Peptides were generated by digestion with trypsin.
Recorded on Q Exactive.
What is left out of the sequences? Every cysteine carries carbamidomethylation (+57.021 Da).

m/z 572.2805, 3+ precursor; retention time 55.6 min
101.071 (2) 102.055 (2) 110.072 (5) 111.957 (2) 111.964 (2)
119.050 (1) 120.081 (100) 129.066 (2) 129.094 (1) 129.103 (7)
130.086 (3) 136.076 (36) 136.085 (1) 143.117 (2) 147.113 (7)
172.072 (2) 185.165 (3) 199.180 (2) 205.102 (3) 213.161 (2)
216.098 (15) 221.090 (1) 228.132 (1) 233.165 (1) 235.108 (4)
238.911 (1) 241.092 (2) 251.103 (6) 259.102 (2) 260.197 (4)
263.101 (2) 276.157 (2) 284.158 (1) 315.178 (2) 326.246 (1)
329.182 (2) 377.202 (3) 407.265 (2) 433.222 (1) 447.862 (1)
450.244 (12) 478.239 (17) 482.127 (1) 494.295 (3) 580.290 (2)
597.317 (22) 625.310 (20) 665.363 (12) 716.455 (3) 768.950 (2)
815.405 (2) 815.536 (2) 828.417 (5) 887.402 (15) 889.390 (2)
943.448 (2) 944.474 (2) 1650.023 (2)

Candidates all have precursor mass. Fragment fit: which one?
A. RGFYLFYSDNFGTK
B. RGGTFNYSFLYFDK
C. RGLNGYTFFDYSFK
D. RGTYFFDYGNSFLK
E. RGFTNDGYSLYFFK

The answer is RGTYFFDYGNSFLK, option D. Matched b and y ions stand at 1 for A, 1 for B, 1 for C, 11 for D and 1 for E.

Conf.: almost certain
What each peak is:
immonium F 120.08
immonium Y 136.08
a5 597.32
b5 625.31
b4 478.24
b7 887.40
a4 450.24
y6 665.36
y1-H2O 129.10
y1 147.11
y7 828.42
SF internal 235.11
y2 260.20
y4 494.30
y1-NH3 130.09
y8 943.45
GN internal 172.07
FD internal 263.10
GNS internal 259.10
b3 315.18
y3 407.27
GNS-H2O internal 241.09
YG internal 221.09